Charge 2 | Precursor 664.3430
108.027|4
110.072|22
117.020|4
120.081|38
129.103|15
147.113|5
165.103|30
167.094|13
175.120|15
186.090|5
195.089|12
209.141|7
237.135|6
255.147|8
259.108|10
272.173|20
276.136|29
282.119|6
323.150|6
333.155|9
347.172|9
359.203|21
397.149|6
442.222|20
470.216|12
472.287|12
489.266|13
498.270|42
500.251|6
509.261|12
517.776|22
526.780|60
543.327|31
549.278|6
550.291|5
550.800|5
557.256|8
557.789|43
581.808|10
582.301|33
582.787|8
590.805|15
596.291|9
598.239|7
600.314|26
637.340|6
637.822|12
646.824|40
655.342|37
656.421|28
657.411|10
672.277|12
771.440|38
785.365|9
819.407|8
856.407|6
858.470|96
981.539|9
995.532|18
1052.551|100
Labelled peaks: 175.120 is y1 +R | 272.173 is y2 +P | 359.203 is y3 +S | 472.287 is y4 +L | 543.327 is y5 +A | 771.440 is y7 +DI | 858.470 is y8 +S | 995.532 is y9 +H | 498.270 is y9 2+ | 1052.551 is y10 +G | 526.780 is y10 2+ | 590.805 is y11 2+ +Q | 276.136 is b2 +FQ | 333.155 is b3 +G | 470.216 is b4 +H | 672.277 is b6 +SD | 785.365 is b7 +I | 856.407 is b8 +A | 255.147 is y2-NH3 | 489.266 is y9-H2O 2+ | 517.776 is y10-H2O 2+ | 581.808 is y11-H2O 2+ | 582.301 is y11-NH3 2+ | 259.108 is b2-NH3 | 442.222 is a4 | 655.342 is precursor-H2O 2+ | 167.094 is internal GH-CO | 186.090 is internal QG | 195.089 is internal GH | 282.119 is internal GHS | 323.150 is internal QGH | 397.149 is internal GHSD | 110.072 is immonium H | 120.081 is immonium F
ID: FQGHSDIALSPR [0.99]
Chemical formula: C58H90N18O18
Error: +2.6 ppm
Backbone bonds with an ion: 11 of 11
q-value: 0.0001
From protein: Alpha-ribazole phosphatase (cobC, A0A6N7IV08)
Residues: 21-32
Precursor neutral mass: 1326.671 Da
Stretches of unproven order: none

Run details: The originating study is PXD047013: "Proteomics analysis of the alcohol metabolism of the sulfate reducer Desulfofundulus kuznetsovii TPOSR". The origin of the sample is Desulfofundulus sp. TPOSR. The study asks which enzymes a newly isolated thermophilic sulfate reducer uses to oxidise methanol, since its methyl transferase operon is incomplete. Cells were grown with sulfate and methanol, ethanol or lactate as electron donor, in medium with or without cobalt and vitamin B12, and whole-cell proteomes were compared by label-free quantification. Experimental condition: strain: TPOSR (DSM 110707); genome: GCF_011393055.1; material: cells; treatment: lactate (20 mM) as electron donor; time: mid-exponential phase. The sample was digested using trypsin. MS2 spectra: HCD, acquired on Orbitrap Exploris 480.